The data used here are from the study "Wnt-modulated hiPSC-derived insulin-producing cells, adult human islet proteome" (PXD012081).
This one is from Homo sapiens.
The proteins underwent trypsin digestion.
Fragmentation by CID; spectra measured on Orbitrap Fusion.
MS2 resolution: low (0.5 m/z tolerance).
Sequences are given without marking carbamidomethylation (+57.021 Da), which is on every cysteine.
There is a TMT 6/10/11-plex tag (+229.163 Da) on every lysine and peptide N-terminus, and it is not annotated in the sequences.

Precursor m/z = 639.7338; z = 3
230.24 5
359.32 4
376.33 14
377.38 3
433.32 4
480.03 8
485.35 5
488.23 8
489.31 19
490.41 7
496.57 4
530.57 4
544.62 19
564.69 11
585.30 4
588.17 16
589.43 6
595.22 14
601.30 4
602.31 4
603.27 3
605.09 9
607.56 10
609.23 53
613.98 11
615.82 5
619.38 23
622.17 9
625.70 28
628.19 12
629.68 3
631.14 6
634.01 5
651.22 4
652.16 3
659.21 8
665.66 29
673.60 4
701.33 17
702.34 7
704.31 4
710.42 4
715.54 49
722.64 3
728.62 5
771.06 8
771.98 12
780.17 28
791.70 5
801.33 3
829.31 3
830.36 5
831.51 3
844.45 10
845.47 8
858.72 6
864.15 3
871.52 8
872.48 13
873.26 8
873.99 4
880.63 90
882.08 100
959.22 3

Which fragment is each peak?
y1 +K 376.33, y2 +L 489.31, y3 +V 588.17, y4 +L 701.33, y7++ +KEE 659.21, y8++ +L 715.54, y9++ +E 780.17, b2 +EE 488.23, b3 +L 601.30, b5++ +KE 544.62, b6++ +E 609.23, b7++ +L 665.66, y1 iso1 377.38, y2 iso1 490.41, y4 iso1 702.34

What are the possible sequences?
#1 EELKEELVLK, confident, 99%

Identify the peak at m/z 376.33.
The peak at m/z 376.33 is the ion y1, which here means the last residue (K), charge 1+.

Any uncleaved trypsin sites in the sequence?
No cut occurred after K4, so the count is 1.

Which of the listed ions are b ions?
b2, b3, b5, b6 and b7.